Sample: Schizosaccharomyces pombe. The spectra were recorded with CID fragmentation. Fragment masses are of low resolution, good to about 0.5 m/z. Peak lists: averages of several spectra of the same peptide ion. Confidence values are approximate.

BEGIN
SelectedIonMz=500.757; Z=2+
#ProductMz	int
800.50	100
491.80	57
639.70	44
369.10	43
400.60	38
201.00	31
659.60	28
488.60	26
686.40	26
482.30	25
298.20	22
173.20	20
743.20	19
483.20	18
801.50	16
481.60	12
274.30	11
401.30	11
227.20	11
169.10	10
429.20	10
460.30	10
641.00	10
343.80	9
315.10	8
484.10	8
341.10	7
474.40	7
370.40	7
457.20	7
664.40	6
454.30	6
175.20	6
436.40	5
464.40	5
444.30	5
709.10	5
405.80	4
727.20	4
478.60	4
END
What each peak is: 175.20 = y1, 274.30 = y2, 460.30 = y4, 686.40 = y6, 343.80 = y6^2, 743.20 = y7, 800.50 = y8, 400.60 = y8^2, 457.20 = y9^2, 201.00 = b2, 315.10 = b4, 727.20 = b8, 173.20 = a2, 491.80 = precursor-H2O^2, 801.50 = y8 iso1
Putative peptide: SLGGPEGEVR, near certain, 99%
Intensity explained: 52%
Bond coverage: 7 of 9
Residues whose order the peaks leave open: P5-E6, G7-E8